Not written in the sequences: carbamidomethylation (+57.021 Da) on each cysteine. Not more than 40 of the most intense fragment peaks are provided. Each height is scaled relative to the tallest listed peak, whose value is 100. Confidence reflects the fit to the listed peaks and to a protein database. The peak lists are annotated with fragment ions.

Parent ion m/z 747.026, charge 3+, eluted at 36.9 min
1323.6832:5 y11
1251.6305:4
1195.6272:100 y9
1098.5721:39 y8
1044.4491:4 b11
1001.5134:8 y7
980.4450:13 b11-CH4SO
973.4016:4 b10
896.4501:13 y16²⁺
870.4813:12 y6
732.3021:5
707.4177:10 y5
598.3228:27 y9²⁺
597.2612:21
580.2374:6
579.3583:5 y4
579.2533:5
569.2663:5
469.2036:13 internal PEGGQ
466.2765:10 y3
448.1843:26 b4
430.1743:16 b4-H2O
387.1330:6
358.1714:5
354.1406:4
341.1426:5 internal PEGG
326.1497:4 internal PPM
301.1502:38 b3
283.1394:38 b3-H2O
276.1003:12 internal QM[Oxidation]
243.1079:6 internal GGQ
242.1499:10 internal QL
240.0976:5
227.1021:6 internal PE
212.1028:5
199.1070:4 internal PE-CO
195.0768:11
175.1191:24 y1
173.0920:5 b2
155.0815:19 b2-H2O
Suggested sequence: ATQM[Oxidation]PEGGQGAPPMYQLYKR (secure, 99%)
Mods: oxidation on M4; Elemental formula: C97H151N27O30S2; Protein match: DNA-dependent protein kinase catalytic subunit (PRKDC, P78527); Location: 945-964; Organism: Homo sapiens

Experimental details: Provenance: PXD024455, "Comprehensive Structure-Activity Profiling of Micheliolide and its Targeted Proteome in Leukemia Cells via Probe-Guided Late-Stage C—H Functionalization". The specimen is from Homo sapiens. Recorded for this sample: strain: M9-ENL1; material: cell lysate; extract: neutravidin pull-down with biotinylated micheliolide probe. The proteins were cleaved with trypsin. The instrument was Q Exactive Plus, and the fragmentation method was HCD.